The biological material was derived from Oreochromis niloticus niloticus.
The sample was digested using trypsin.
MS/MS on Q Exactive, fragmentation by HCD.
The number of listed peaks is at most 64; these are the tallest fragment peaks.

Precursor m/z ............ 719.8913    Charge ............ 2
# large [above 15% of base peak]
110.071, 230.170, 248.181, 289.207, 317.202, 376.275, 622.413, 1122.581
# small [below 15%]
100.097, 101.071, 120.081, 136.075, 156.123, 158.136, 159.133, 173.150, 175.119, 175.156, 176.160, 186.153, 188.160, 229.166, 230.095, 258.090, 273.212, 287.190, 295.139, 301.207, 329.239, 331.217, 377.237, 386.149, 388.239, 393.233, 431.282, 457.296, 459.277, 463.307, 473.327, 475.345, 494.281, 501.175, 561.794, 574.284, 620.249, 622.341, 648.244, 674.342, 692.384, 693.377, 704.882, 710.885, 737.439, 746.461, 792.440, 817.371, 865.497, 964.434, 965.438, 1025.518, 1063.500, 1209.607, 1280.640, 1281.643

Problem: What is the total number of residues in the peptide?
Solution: Length: 8 residues.

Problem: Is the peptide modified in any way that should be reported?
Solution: Yes, it carries a TMT 6/10/11-plex tag on the N-terminus, carbamidomethylation on C3 and a TMT 6/10/11-plex tag on K8.

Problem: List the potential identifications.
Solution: {"(+229.16)-SPC(+57.02)QDFVK(+229.16)": 0.99}

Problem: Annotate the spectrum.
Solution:
- whole tag, 230.17
- y1, 376.28
- b1, 317.20
- y7, 1122.58
- a1, 289.21
- y3, 622.41
- y2, 475.35
- b5, 817.37
- F immonium, 120.08
- y4, 737.44
- y7²⁺, 561.79
- internal-PC(+57.02)QD, 501.18
- y5, 865.50
- precursor-H2O²⁺, 710.89
- b6, 964.43
- b3, 574.28
- Q immonium, 101.07
- b7, 1063.50
- internal-PC(+57.02)Q, 386.15
- internal-PC(+57.02)QDF, 648.24
- y6, 1025.52